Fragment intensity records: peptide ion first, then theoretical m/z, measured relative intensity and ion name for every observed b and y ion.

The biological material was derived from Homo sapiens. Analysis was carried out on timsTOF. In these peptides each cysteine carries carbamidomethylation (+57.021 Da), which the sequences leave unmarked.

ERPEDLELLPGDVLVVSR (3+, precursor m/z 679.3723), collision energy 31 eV
361.219	40	y3
435.204	60	b7^2+
460.288	81	y4
471.274	64	y9^2+
491.746	100	b8^2+
548.288	58	b9^2+
573.372	35	y5
627.273	56	b5
672.440	35	y6
740.357	41	b6
844.489	67	y8
869.400	68	b7
941.541	60	y9
982.484	38	b8
1095.568	51	b9

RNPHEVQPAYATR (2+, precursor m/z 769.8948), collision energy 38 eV
634.306	100	b5
678.357	35	y6
733.374	45	b6
905.484	82	y8
1034.526	55	y9
1268.638	48	y11
1364.671	17	b12

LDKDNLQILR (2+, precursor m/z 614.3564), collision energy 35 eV
288.203	55	y2
401.287	79	y3
472.240	79	b4
529.346	81	y4
586.283	32	b5
642.430	36	y5
756.473	41	y6
827.426	100	b7
871.500	80	y7
940.510	25	b8
999.595	7	y8
1114.621	32	y9

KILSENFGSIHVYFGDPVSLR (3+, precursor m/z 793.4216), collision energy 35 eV
571.345	73	b5
571.356	47	y5
613.830	100	b11^2+
645.336	59	y11^2+
663.364	56	b12^2+
743.405	93	y7
745.394	41	y13^2+
818.430	77	b14^2+
832.456	46	b7
846.941	57	b15^2+
847.438	45	y15^2+
889.478	58	b8
890.473	24	y8
904.460	72	y16^2+
976.510	9	b9
1002.515	63	b18^2+
1012.497	66	y18^2+
1053.536	81	y9
1069.039	50	y19^2+
1089.594	55	b10
1125.581	41	y20^2+
1152.605	48	y10

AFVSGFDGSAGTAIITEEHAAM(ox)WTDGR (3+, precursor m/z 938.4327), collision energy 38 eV
318.181	94	b3
405.213	100	b4
609.303	40	b6
724.330	46	b7
766.844	68	y13^2+
823.386	58	y14^2+
868.384	38	b9
923.404	20	y8
937.939	70	y17^2+
939.421	27	b10
973.457	94	y18^2+
1016.973	64	y19^2+
1016.984	51	b21^2+
1102.997	62	y21^2+
1248.558	39	y24^2+

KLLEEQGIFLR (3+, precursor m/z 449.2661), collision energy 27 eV
288.203	30	y2
355.270	93	b3
435.271	100	y3
484.313	18	b4
548.355	56	y4
605.377	36	y5
613.356	33	b5
798.436	18	b7